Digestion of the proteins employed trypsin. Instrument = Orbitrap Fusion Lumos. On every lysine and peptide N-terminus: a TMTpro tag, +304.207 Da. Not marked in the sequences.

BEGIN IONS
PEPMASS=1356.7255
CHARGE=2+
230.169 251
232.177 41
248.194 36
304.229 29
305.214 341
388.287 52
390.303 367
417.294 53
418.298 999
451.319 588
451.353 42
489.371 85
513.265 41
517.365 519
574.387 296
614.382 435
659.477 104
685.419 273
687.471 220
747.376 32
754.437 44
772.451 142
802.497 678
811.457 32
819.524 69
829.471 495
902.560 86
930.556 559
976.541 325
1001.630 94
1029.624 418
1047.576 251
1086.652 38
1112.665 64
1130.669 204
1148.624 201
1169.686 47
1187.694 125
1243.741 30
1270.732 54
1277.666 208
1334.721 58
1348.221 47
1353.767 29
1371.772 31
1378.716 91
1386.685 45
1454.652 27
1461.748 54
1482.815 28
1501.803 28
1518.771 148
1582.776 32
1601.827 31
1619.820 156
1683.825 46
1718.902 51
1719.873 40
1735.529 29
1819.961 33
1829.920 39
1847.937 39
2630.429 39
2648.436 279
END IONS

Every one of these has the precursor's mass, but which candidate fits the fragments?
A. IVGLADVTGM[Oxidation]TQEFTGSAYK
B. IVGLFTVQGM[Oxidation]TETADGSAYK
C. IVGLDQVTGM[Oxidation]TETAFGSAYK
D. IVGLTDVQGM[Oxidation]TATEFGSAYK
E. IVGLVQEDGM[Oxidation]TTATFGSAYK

IVGLDQVTGM[Oxidation]TETAFGSAYK (C). Totals of matched b and y ions: 11 for A, 9 for B, 22 for C, 16 for D and 11 for E.

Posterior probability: 99%
Ions assigned: 305.21 (whole tag); 390.30 (a1+); 418.30 (b1+); 451.32 (y1+); 489.37 (a2+); 517.37 (b2+); 574.39 (b3+); 614.38 (y2+); 659.48 (a4+); 685.42 (y3+); 687.47 (b4+); 754.44 (y4-H2O+); 772.45 (y4+); 802.50 (b5+); 811.46 (y5-H2O+); 829.47 (y5+); 902.56 (a6+); 930.56 (b6+); 976.54 (y6+); 1001.63 (a7+); 1029.62 (b7+); 1047.58 (y7+); 1112.67 (b8-H2O+); 1130.67 (b8+); 1148.62 (y8+); 1169.69 (b9-H2O+); 1187.69 (b9+); 1270.73 (b10-CH4SO+); 1277.67 (y9+); 1334.72 (b10+); 1371.77 (b11-CH4SO+); 1378.72 (y10+); 1461.75 (y11-CH4SO+); 1518.77 (y12-CH4SO+); 1582.78 (y12+); 1619.82 (y13-CH4SO+); 1683.83 (y13+); 1718.90 (b14-H2O+); 1719.87 (b14-NH3+); 1819.96 (b15-CH4SO+)